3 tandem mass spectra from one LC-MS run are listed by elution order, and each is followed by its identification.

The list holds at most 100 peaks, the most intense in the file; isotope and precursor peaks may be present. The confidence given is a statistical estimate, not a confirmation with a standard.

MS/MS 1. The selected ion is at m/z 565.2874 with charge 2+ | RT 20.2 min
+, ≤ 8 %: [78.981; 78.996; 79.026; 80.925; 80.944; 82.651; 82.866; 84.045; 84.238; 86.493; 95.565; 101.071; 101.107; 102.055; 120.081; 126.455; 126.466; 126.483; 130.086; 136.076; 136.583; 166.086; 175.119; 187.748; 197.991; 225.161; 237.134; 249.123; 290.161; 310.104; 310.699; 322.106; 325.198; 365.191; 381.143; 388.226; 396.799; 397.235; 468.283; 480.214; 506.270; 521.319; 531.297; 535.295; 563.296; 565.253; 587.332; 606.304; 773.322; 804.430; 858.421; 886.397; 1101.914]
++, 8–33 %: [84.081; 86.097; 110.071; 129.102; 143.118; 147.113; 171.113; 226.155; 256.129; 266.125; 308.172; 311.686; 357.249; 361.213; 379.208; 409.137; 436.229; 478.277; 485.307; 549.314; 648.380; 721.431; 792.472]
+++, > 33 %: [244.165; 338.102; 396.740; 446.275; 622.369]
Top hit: SC(+47.98)VAVHQLPK
Certainty: high
Explained intensity: 83%; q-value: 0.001
Peaks accounted for:
147.113  y1
244.165  y2
357.249  y3
485.307  y4
622.369  y5
311.686  y5++
721.431  y6
792.472  y7
396.740  y7++
446.275  y8++
338.102  b3
409.137  b4
773.322  b7
129.102  y1-H2O
130.086  y1-NH3
226.155  y2-H2O
468.283  y4-NH3
388.226  y7-NH3++
310.104  a3
381.143  a4
143.118  internal VA-CO
171.113  internal VA
237.134  internal VH
266.125  internal HQ
308.172  internal AVH
322.106  internal C(+47.98)VA
365.191  internal VHQ
379.208  internal HQL
436.229  internal AVHQ
478.277  internal VHQL
84.045  Q-NH3 immonium
84.081  K-NH3 immonium
86.097  L/I immonium
101.071  Q immonium
101.107  K immonium
110.071  H immonium

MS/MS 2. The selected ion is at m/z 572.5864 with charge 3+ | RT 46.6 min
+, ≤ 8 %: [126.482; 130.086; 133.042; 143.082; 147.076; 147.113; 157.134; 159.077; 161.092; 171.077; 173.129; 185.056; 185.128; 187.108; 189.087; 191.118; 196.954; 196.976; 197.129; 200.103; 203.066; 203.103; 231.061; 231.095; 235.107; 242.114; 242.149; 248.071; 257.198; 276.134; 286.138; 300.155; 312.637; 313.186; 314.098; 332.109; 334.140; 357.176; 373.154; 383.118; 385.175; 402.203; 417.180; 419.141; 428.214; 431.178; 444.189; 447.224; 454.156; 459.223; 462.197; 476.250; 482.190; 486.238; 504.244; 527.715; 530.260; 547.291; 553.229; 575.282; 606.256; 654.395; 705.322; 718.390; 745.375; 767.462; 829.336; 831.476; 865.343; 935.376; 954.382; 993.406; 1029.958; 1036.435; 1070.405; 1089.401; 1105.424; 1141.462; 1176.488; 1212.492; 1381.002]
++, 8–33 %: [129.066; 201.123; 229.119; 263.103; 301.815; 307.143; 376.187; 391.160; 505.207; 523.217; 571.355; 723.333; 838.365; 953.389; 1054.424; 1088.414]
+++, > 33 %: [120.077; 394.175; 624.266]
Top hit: GAFDLASTN(+0.98)DVTESC(+57.02)K
Certainty: very high
Explained intensity: 73%; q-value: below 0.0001
Peaks accounted for:
147.113  y1
307.143  y2
394.175  y3
523.217  y4
624.266  y5
312.637  y5++
723.333  y6
838.365  y7
953.389  y8
1054.424  y9
527.715  y9++
1141.462  y10
1212.492  y11
129.066  b2
276.134  b3
391.160  b4
504.244  b5
575.282  b6
993.406  b10
130.086  y1-NH3
505.207  y4-H2O
606.256  y5-H2O
705.322  y6-H2O
935.376  y8-H2O
1036.435  y9-H2O
373.154  b4-H2O
486.238  b5-H2O
476.250  a5
157.134  internal LA-CO
159.077  internal AS
161.092  internal ST-CO
171.077  internal ST-H2O
173.129  internal VT-CO
185.128  internal LA
189.087  internal ST
201.123  internal VT
203.066  internal N(+0.98)D-CO
203.103  internal TE-CO
229.119  internal DL
231.061  internal N(+0.98)D
231.095  internal TE
235.107  internal FD-CO
248.071  internal SC(+57.02)
263.103  internal FD
300.155  internal DLA
314.098  internal TN(+0.98)D-H2O
332.109  internal TN(+0.98)D
334.140  internal AFD
376.187  internal FDL
419.141  internal STN(+0.98)D
431.178  internal TN(+0.98)DV
447.224  internal AFDL
133.042  C(cam) immonium

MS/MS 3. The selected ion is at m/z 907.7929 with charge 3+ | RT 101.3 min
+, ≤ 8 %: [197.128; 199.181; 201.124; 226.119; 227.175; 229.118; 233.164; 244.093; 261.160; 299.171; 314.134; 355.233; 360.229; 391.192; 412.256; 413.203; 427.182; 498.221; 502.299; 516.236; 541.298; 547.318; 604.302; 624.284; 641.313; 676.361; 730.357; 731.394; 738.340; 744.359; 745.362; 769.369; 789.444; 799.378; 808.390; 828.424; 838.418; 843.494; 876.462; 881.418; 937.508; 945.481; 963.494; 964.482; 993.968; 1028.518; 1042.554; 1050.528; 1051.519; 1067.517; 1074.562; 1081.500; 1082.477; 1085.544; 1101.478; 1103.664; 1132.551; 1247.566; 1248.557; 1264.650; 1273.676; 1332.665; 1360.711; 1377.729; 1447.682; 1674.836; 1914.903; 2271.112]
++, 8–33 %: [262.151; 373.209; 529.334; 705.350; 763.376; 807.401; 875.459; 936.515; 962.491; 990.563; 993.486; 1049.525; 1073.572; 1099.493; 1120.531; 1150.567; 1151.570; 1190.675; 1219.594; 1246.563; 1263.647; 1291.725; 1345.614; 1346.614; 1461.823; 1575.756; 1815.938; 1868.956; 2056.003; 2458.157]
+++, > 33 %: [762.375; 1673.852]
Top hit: EVTDASQN(+0.98)GPVFVLLTSSLGTNVESR
Certainty: high
Explained intensity: 35%
Peaks accounted for:
262.151  y2
391.192  y3
604.302  y5
705.350  y6
762.375  y7
875.459  y8
962.491  y9
1049.525  y10
1150.567  y11
1263.647  y12
229.118  b2
516.236  b5
1099.493  b11
1246.563  b12
1345.614  b13
744.359  y7-H2O
1132.551  y11-H2O
427.182  b4-H2O
498.221  b5-H2O
1082.477  b11-NH3
201.124  a2
360.229  internal FVL
745.362  y7-H2O 13C
763.376  y7 13C
876.462  y8 13C
963.494  y9 13C
1050.528  y10 13C
1151.570  y11 13C
1247.566  b12 13C
1264.650  y12 13C
1346.614  b13 13C

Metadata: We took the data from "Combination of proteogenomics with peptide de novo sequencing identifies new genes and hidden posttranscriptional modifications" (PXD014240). This sample is of Sordaria macrospora origin. Recorded for this sample: strain: R19027 (wild type); genotype: wild type; genome: PRJNA391581; material: mycelium; time: 7 days; medium: BMM liquid medium; method: trypsin digestion, pH 8. Protease for the digest: trypsin.